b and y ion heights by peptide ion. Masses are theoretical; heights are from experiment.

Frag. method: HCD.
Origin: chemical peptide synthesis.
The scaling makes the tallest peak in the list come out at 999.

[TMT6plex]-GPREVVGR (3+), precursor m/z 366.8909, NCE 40
-----
175.119,999 <y1>
232.140,250 <y2>
270.676,140 <b3++>
287.192,490 <b1>
331.209,280 <y3>
335.198,150 <b4++>
384.732,50 <b5++>
406.741,50 <y7++>
430.277,230 <y4>
559.320,170 <y5>
-----

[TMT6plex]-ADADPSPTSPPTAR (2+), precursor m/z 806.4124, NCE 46
-----
175.119,350 <y1>
246.156,90 <y2>
301.207,210 <b1>
347.204,10 <y3>
416.234,769 <b2>
444.257,70 <y4>
487.271,180 <b3>
541.309,330 <y5>
563.280,10 <y11++>
602.298,999 <b4>
628.341,80 <y6>
699.351,50 <b5>
729.389,20 <y7>
786.383,170 <b6>
826.442,80 <y8>
913.474,30 <y9>
984.484,10 <b8>
1010.527,500 <y10>
-----

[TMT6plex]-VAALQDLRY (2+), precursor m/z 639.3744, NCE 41
-----
182.081,30 <y1>
329.239,350 <b1>
338.182,70 <y2>
400.276,360 <b2>
451.266,999 <y3>
471.313,669 <b3>
548.837,20 <b8++>
566.293,30 <y4>
584.397,370 <b4>
694.352,20 <y5>
712.456,130 <b5>
807.436,30 <y6>
827.482,649 <b6>
878.473,60 <y7>
940.567,60 <b7>
949.510,180 <y8>
-----

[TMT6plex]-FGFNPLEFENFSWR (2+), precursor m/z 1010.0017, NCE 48
-----
175.119,919 <y1>
361.198,230 <y2>
377.239,779 <b1>
434.260,919 <b2>
448.230,130 <y3>
493.230,80 <y7++>
581.328,390 <b3>
595.299,100 <y4>
695.371,999 <b4>
709.342,140 <y5>
792.424,100 <b5>
838.384,30 <y6>
905.508,70 <b6>
985.453,60 <y7>
1034.551,80 <b7>
1114.495,30 <y8>
1227.579,10 <y9>
1324.632,30 <y10>
-----

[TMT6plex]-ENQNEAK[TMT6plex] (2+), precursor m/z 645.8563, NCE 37
-----
359.213,669 <b1>
376.276,569 <y1>
447.313,999 <y2>
473.256,490 <b2>
576.355,220 <y3>
601.314,330 <b3>
690.398,480 <y4>
715.357,270 <b4>
818.457,310 <y5>
844.400,709 <b5>
915.437,490 <b6>
932.500,619 <y6>
-----

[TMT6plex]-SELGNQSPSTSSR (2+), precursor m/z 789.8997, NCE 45
-----
175.119,539 <y1>
262.151,140 <y2>
317.202,440 <b1>
349.183,150 <y3>
446.245,999 <b2>
450.231,90 <y4>
537.263,50 <y5>
559.329,390 <b3>
616.350,430 <b4>
634.315,320 <y6>
721.348,130 <y7>
730.393,450 <b5>
849.406,60 <y8>
858.452,240 <b6>
945.484,120 <b7>
963.449,40 <y9>
1020.470,120 <y10>
1133.555,130 <y11>
1262.597,30 <y12>
1404.680,50 <b12>
-----

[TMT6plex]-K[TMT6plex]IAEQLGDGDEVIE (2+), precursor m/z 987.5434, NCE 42
-----
148.060,99 <y1>
261.145,111 <y2>
587.428,604 <b1>
599.882,210 <b7++>
657.395,691 <b8++>
685.906,160 <b9++>
700.512,210 <b2>
743.419,999 <b10++>
771.549,234 <b3>
807.941,136 <b11++>
900.592,345 <b4>
1028.651,296 <b5>
1141.734,74 <b6>
1198.756,25 <b7>
1313.783,49 <b8>
1485.831,49 <b10>
-----

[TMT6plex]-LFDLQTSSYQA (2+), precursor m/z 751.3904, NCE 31
-----
218.114,250 <y2>
343.254,70 <b1>
381.177,70 <y3>
490.323,70 <b2>
605.350,749 <b3>
718.434,569 <b4>
846.492,999 <b5>
947.540,430 <b6>
1034.572,370 <b7>
1121.604,539 <b8>
1284.667,190 <b9>
-----

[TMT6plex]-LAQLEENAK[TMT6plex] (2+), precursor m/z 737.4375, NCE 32
-----
343.254,999 <b1>
376.276,599 <y1>
414.291,719 <b2>
447.313,350 <y2>
542.350,869 <b3>
561.356,490 <y3>
655.434,500 <b4>
690.398,480 <y4>
784.477,500 <b5>
819.441,669 <y5>
913.519,400 <b6>
932.525,619 <y6>
1027.562,340 <b7>
1060.584,410 <y7>
1098.599,280 <b8>
1131.621,959 <y8>
-----